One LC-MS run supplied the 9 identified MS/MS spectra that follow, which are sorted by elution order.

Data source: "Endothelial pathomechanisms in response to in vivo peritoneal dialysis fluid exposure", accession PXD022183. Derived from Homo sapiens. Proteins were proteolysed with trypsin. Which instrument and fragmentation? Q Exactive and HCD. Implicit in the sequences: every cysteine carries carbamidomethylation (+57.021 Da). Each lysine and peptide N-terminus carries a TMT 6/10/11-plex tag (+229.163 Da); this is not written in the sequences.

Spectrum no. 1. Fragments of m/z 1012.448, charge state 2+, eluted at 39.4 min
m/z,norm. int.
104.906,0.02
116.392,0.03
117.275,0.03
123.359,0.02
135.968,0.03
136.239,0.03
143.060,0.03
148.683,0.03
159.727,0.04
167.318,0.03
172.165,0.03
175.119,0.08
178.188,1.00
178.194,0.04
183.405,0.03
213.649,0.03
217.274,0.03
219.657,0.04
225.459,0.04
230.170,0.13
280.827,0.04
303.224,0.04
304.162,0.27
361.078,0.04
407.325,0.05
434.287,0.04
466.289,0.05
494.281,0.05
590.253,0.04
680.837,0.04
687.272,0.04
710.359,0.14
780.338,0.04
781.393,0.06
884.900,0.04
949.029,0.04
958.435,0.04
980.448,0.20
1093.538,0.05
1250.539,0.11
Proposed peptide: TYTDAM(+15.99)QTYNGNDER (probable)
Monoisotopic mass: 2022.8792 Da
Matched intensity: 40%
Bonds covered: 6 of 14
Protein: Tetraspanin-7 (TSPAN7, P41732)
Precursor neutral mass: 2022.881 Da
Peak identities: y1 = 175.119, whole tag = 230.170, a1 = 303.224, y2 = 304.162, a2 = 466.289, b2 = 494.281, y5 = 590.253, y6-17 = 687.272, b4 = 710.359, b5 = 781.393, prec-64(2+) = 980.448, b8-64 = 1093.538, y11-64 = 1250.539

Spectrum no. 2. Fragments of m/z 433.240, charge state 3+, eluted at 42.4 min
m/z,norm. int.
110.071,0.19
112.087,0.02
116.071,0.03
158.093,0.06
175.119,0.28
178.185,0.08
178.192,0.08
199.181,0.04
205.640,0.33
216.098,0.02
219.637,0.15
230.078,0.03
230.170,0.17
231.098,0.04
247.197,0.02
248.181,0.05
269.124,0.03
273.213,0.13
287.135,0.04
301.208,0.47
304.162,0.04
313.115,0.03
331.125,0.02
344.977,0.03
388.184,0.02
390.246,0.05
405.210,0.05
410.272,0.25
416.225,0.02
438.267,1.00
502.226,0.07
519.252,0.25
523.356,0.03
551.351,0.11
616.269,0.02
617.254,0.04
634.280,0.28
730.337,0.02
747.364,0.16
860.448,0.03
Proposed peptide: AHLLDNTER (secure)
Monoisotopic mass: 1296.6989 Da
Matched intensity: 84%
Bonds covered: 8 of 8
Protein: Vesicle transport through interaction with t-SNAREs homolog 1A (VTI1A, Q96AJ9)
Precursor neutral mass: 1296.698 Da
Peak identities: imm H = 110.071, imm R-17 = 112.087, y1-17 = 158.093, y1 = 175.119, NT internal = 216.098, b2(2+) = 219.637, DN internal = 230.078, whole tag = 230.170, TE internal = 231.098, a1 = 273.213, y2-17 = 287.135, b1 = 301.208, y2 = 304.162, DNT-18 internal = 313.115, DNT internal = 331.125, y3-17 = 388.184, y3 = 405.210, a2 = 410.272, b2 = 438.267, y4-17 = 502.226, y4 = 519.252, a3 = 523.356, b3 = 551.351, y5-18 = 616.269, y5-17 = 617.254, y5 = 634.280, y6-17 = 730.337, y6 = 747.364, y7 = 860.448

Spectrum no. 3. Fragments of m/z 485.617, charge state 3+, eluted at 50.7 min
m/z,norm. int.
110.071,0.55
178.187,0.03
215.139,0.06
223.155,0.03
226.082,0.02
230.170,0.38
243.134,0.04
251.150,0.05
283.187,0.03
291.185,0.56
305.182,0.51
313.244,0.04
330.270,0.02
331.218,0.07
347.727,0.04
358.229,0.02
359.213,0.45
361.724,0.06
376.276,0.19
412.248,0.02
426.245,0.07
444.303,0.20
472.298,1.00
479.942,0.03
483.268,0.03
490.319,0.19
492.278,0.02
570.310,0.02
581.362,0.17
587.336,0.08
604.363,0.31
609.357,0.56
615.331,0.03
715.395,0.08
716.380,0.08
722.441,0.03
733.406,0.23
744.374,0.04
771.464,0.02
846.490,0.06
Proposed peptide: EIHLENNK (secure)
Monoisotopic mass: 1453.8295 Da
Matched intensity: 86%
Bonds covered: 7 of 7
Protein: Asporin (ASPN, Q9BXN1)
Precursor neutral mass: 1453.829 Da
Peak identities: imm H = 110.071, LE-28 internal = 215.139, IH-28 internal = 223.155, whole tag = 230.170, LE internal = 243.134, IH internal = 251.150, b3(2+) = 305.182, a1 = 331.218, b1 = 359.213, b4(2+) = 361.724, y1 = 376.276, b5(2+) = 426.245, a2 = 444.303, b2 = 472.298, prec-17(3+) = 479.942, b6(2+) = 483.268, y2 = 490.319, y6(2+) = 492.278, a3 = 581.362, y3-17 = 587.336, y3 = 604.363, b3 = 609.357, y4-18 = 715.395, y4-17 = 716.380, b4 = 722.441, y4 = 733.406, y5 = 846.490

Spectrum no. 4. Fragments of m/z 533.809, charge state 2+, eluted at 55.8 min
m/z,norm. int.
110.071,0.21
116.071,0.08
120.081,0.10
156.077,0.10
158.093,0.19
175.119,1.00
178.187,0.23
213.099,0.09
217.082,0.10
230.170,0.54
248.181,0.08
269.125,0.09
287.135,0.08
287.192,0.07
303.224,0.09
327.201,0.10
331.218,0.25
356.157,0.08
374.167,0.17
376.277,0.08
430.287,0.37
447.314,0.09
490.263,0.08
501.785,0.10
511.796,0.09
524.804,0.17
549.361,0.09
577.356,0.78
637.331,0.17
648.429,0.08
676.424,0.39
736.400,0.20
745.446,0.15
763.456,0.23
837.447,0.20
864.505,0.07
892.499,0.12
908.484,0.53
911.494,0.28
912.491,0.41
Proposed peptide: TVFVSER (secure)
Monoisotopic mass: 1065.6021 Da
Matched intensity: 65%
Bonds covered: 6 of 6
Protein: Sideroflexin-2 (SFXN2, Q96NB2)
Precursor neutral mass: 1065.603 Da
Peak identities: imm F = 120.081, y1-17 = 158.093, y1 = 175.119, SE internal = 217.082, whole tag = 230.170, y2-17 = 287.135, a1 = 303.224, b1 = 331.218, y3-17 = 374.167, b2 = 430.287, y4 = 490.263, prec-18(2+) = 524.804, a3 = 549.361, b3 = 577.356, y5 = 637.331, a4 = 648.429, b4 = 676.424, y6 = 736.400, b5-18 = 745.446, b5 = 763.456, a6 = 864.505, b6 = 892.499

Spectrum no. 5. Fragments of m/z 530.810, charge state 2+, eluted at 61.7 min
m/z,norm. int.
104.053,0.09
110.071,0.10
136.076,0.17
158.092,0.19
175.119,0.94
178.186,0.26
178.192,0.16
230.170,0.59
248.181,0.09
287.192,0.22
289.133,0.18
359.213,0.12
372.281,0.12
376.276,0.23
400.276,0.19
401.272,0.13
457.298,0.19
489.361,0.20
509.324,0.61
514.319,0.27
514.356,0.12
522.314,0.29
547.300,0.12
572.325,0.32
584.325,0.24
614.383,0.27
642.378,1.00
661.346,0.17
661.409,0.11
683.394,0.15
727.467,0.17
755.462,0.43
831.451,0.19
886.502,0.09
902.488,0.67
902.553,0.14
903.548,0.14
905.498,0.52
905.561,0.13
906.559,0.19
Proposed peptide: GLGGQLMR (secure)
Monoisotopic mass: 1059.6062 Da
Matched intensity: 50%
Bonds covered: 7 of 7
Protein: Tubulin-specific chaperone D (TBCD, Q9BTW9)
Precursor neutral mass: 1059.605 Da
Peak identities: imm M = 104.053, y1-17 = 158.092, y1 = 175.119, whole tag = 230.170, b1 = 287.192, y2-17 = 289.133, a2 = 372.281, b2 = 400.276, b3 = 457.298, b4 = 514.319, y4 = 547.300, a5 = 614.383, b5 = 642.378, y6 = 661.346, a6 = 727.467, b6 = 755.462, b7 = 886.502

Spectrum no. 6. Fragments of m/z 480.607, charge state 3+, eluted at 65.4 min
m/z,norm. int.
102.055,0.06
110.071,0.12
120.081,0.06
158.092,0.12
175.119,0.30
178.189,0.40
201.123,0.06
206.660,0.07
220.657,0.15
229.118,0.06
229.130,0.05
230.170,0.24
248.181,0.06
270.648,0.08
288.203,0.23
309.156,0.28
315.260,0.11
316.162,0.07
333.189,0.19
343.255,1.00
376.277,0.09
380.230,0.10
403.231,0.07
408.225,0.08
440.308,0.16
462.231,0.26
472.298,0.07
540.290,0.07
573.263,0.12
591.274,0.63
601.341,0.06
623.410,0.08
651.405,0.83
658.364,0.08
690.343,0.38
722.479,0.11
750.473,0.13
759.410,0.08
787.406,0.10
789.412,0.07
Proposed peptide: LPPNVVEESAR (secure)
Monoisotopic mass: 1438.7983 Da
Matched intensity: 74%
Bonds covered: 8 of 10
Precursor neutral mass: 1438.799 Da
Peak identities: imm E = 102.055, y1-17 = 158.092, y1 = 175.119, VE-28 internal = 201.123, VE internal = 229.118, y2-17 = 229.130, whole tag = 230.170, PPN internal = 309.156, a1 = 315.260, y3-17 = 316.162, y3 = 333.189, b1 = 343.255, PPNV internal = 408.225, b2 = 440.308, y4 = 462.231, y5-18 = 573.263, y5 = 591.274, a4 = 623.410, b4 = 651.405, y6 = 690.343, a5 = 722.479, b5 = 750.473, y7 = 789.412

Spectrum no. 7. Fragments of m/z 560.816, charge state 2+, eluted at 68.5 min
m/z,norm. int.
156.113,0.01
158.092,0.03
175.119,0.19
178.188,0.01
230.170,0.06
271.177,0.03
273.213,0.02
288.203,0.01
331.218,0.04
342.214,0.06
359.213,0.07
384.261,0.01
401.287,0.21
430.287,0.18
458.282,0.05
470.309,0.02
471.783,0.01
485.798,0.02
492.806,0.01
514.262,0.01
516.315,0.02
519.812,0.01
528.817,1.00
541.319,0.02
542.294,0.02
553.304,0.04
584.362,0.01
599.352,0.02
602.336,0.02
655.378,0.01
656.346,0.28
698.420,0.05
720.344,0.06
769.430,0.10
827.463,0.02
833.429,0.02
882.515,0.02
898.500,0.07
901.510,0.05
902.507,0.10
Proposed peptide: EVM(+15.99)DLLR (secure)
Monoisotopic mass: 1119.6161 Da
Matched intensity: 82%
Bonds covered: 6 of 6
Protein: Laminin subunit gamma-1 (LAMC1, P11047)
Precursor neutral mass: 1119.617 Da
Peak identities: y1-17 = 158.092, y1 = 175.119, whole tag = 230.170, y2-17 = 271.177, y2 = 288.203, a1 = 331.218, b1 = 359.213, y3-17 = 384.261, y3 = 401.287, a2 = 430.287, b2 = 458.282, y4 = 516.315, prec-64(2+) = 528.817, b3-64 = 541.319, y5-64 = 599.352, b4-64 = 656.346, y6-64 = 698.420, b4 = 720.344, b5-64 = 769.430, b5 = 833.429, b6-64 = 882.515

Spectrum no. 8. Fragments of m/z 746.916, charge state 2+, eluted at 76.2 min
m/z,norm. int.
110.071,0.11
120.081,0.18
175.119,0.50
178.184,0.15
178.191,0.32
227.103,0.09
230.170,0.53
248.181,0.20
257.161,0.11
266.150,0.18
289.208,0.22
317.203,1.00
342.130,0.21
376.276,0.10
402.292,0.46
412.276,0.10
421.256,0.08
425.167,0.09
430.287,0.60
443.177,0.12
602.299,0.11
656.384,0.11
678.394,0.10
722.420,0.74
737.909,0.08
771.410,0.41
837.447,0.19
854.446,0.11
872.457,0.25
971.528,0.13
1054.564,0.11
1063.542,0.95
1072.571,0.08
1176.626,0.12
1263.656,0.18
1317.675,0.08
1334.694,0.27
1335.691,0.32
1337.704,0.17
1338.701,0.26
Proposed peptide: SIPEDTVTFVR (secure)
Monoisotopic mass: 1491.8136 Da
Matched intensity: 74%
Bonds covered: 8 of 10
Protein: Sterol 26-hydroxylase, mitochondrial (CYP27A1, Q02318)
Precursor neutral mass: 1491.817 Da
Peak identities: imm F = 120.081, y1 = 175.119, PE internal = 227.103, whole tag = 230.170, y2-17 = 257.161, a1 = 289.208, b1 = 317.203, PED internal = 342.130, a2 = 402.292, b2-18 = 412.276, y3 = 421.256, b2 = 430.287, PEDT internal = 443.177, b4 = 656.384, y6 = 722.420, prec-18(2+) = 737.909, b5 = 771.410, y7 = 837.447, b6-18 = 854.446, b6 = 872.457, b7 = 971.528, b8-18 = 1054.564, y9 = 1063.542, b8 = 1072.571, y10 = 1176.626

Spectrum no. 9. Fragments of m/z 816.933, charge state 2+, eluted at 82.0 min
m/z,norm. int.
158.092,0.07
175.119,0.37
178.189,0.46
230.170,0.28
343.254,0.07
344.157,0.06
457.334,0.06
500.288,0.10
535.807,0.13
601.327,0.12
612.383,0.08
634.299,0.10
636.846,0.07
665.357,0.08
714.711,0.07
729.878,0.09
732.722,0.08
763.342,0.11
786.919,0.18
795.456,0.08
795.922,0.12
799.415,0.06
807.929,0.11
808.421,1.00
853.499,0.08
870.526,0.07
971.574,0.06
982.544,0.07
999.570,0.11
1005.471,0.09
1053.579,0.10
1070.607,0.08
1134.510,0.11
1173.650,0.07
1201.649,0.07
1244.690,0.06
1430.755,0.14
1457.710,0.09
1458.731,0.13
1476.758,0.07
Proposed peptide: IRELEEAMAGER (secure)
Monoisotopic mass: 1631.8504 Da
Matched intensity: 69%
Bonds covered: 10 of 11
Protein: Lamin-B2 (LMNB2, Q03252)
Precursor neutral mass: 1631.851 Da
Peak identities: y1-17 = 158.092, y1 = 175.119, whole tag = 230.170, b1 = 343.254, y3-17 = 344.157, b6(2+) = 500.288, b7(2+) = 535.807, b8(2+) = 601.327, y6 = 634.299, b9(2+) = 636.846, b10(2+) = 665.357, b11(2+) = 729.878, y7 = 763.342, prec-18(2+) = 807.929, prec-17(2+) = 808.421, b5-17 = 853.499, b5 = 870.526, a6 = 971.574, b6-17 = 982.544, b6 = 999.570, y9 = 1005.471, b7-17 = 1053.579, b7 = 1070.607, y10 = 1134.510, a8 = 1173.650, b8 = 1201.649